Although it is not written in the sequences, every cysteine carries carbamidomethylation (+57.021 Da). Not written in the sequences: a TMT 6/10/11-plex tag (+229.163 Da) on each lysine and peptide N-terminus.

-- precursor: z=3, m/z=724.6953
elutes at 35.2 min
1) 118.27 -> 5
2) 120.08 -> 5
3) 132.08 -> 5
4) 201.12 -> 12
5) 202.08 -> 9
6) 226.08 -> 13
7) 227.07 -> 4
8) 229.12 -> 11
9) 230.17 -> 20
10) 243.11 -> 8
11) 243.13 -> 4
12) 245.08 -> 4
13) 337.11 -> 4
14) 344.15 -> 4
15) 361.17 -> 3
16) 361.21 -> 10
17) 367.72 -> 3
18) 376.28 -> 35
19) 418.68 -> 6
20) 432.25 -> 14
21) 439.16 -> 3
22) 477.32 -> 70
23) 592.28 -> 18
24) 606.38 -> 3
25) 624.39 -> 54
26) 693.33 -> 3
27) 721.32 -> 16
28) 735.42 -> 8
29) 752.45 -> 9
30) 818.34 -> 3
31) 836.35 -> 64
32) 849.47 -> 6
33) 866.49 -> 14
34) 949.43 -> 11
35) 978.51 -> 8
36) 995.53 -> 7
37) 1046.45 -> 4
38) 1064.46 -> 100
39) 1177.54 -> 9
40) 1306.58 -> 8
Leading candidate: MACEDLDIENQFTK
P(correct): 0.99
Monoisotopic mass: 2171.0644 Da
Explained intensity: 92%
Cleavages seen: 13 of 13
Neutral mass: 2171.064 Da
Peptide ends: one end was not made by the enzyme
Stretches of unproven order: none
Assignments:
Imm-F: 120.08
internal-DL-CO: 201.12
internal-ED-H2O: 227.07
internal-DL: 229.12
tag ion: 230.17
internal-NQ: 243.11
internal-IE: 243.13
internal-ED: 245.08
internal-DLD: 344.15
b1+: 361.21
y4-H2O++: 367.72
y1+: 376.28
b2+: 432.25
y2+: 477.32
b3+: 592.28
y3-H2O+: 606.38
y3+: 624.39
a4+: 693.33
b4+: 721.32
y4-NH3+: 735.42
y4+: 752.45
b5-H2O+: 818.34
b5+: 836.35
y5-NH3+: 849.47
y5+: 866.49
b6+: 949.43
y6-NH3+: 978.51
y6+: 995.53
b7-H2O+: 1046.45
b7+: 1064.46
b8+: 1177.54
b9+: 1306.58

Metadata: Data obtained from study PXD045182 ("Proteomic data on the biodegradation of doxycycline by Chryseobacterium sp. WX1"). The material is from Chryseobacterium sp. P567. Sample conditions: strain: WX1; material: cells; time: 24 h; medium: doxycycline degradation medium. The proteins had been digested by trypsin. Acquisition details: instrument Orbitrap Exploris 480, fragmentation HCD.